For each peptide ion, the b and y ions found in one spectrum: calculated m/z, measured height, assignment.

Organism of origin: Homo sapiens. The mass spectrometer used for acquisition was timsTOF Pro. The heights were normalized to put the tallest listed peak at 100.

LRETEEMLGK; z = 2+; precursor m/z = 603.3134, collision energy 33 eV
204.134 41 y2
317.218 45 y3
448.259 8 y4
577.301 33 y5
629.325 47 b5
758.368 85 b6
889.408 100 b7
1002.492 51 b8
1059.514 27 b9

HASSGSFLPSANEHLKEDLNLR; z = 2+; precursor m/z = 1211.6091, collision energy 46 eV
440.189 33 b5
515.330 100 y4
674.289 58 b7
759.400 28 y6
787.373 86 b8
971.458 41 b10
1380.723 31 y11

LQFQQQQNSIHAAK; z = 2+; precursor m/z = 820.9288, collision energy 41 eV
242.150 66 b2
289.187 8 y3
389.218 82 b3
426.246 100 y4
517.277 22 b4
539.330 35 y5
626.362 68 y6
645.336 36 b5
740.405 62 y7
773.394 65 b6
868.464 19 y8
901.453 43 b7
996.522 40 y9
1124.581 10 y10
1215.612 19 b10
1252.639 10 y11
1352.671 44 b11
1399.708 21 y12

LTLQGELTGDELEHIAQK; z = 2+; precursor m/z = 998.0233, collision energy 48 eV
215.139 77 b2
275.171 61 y2
346.208 78 y3
456.282 62 b4
459.293 66 y4
596.352 45 y5
642.346 100 b6
725.394 66 y6
755.430 59 b7
838.478 41 y7
856.477 16 b8
967.521 17 y8
1139.569 62 y10
1240.617 52 y11
1353.701 38 y12
1399.695 16 b13
1539.765 19 y14

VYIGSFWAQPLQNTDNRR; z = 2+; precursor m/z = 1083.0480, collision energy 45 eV
445.263 100 y3
560.290 55 y4
667.345 32 b6
853.424 62 b7
1052.520 22 b9
1113.576 19 y9
1390.715 20 b12

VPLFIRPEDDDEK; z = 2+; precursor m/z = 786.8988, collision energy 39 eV
276.155 29 y2
391.182 63 y3
457.281 100 b4
506.209 28 y4
570.365 28 b5
621.236 40 y5
726.466 73 b6
847.332 43 y7
952.561 25 b8
1003.433 59 y8
1067.588 12 b9
1116.517 48 y9
1182.615 58 b10
1263.585 28 y10
1297.642 12 b11
1376.669 71 y11
1426.685 13 b12

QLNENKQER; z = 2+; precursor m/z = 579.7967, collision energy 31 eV
242.150 51 b2
356.193 24 b3
432.220 31 y3
485.235 69 b4
560.315 100 y4
674.358 64 y5
803.401 97 y6
917.444 90 y7

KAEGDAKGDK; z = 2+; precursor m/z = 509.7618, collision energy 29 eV
319.161 77 y3
329.182 66 b3
447.256 16 y4
501.230 61 b5
518.293 62 y5
572.267 46 b6
633.320 100 y6
690.342 90 y7
700.362 49 b7
757.384 43 b8
819.384 100 y8
872.411 16 b9
890.421 46 y9

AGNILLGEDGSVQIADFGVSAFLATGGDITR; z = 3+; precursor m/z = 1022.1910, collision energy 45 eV
276.167 31 y2
356.193 46 b4
469.277 38 b5
504.278 56 y4
561.299 29 y5
582.361 100 b6
618.321 63 y6
719.368 29 y7
790.405 34 y8
903.489 16 y9
1050.558 62 y10
1126.574 46 b12
1367.717 35 b14

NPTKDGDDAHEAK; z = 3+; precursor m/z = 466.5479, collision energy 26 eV
218.150 26 y2
335.661 80 y6 2+
347.193 26 y3
393.175 100 y7 2+
421.686 62 y8 2+
479.199 67 y9 2+
484.251 32 y4
526.226 24 b10 2+
543.247 66 y10 2+
555.289 48 y5
590.747 50 b11 2+
593.770 17 y11 2+
642.297 78 y12 2+
670.315 15 y6
728.321 27 b7
842.364 12 y8
843.348 30 b8
957.391 77 y9
1085.486 11 y10

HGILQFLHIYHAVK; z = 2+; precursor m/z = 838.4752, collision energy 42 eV
195.088 100 b2
308.172 52 b3
317.218 21 y3
421.256 76 b4
454.277 53 y4
549.314 66 b5
617.341 67 y5
696.383 54 b6
730.425 64 y6
809.467 71 b7
867.484 35 y7
946.526 35 b8
1059.610 13 b9
1127.636 40 y9
1222.673 45 b10
1359.732 11 b11
1368.779 28 y11

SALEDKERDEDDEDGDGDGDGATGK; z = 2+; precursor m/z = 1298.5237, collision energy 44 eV
433.241 100 y5
605.289 16 y7
720.316 53 y8
773.368 29 b7
777.337 59 y9
949.386 31 y11

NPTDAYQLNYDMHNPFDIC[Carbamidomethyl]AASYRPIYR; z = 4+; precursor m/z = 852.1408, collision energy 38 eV
212.103 46 b2
313.151 26 b3
428.178 62 b4
477.761 39 y7 2+
499.215 100 b5
513.280 50 y8 2+
548.319 26 y4
628.814 45 y10 2+
662.278 22 b6
685.356 39 y11 2+
742.869 53 y12 2+
782.330 7 b13 2+
790.337 6 b7
816.404 33 y13 2+
839.352 41 b14 2+
864.930 77 y14 2+
903.421 45 b8
921.951 29 y15 2+
990.481 28 y16 2+
1017.464 28 b9
1025.553 14 y8
1056.001 41 y17 2+
1113.515 68 y18 2+
1195.046 47 y19 2+
1252.068 48 y20 2+
1295.554 28 b11
1308.610 43 y21 2+

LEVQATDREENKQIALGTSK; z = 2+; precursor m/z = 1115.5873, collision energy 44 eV
505.298 100 y5
541.298 37 b5
576.335 52 y6
642.346 57 b6
689.419 29 y7
757.373 84 b7
817.478 27 y8
1042.516 37 b9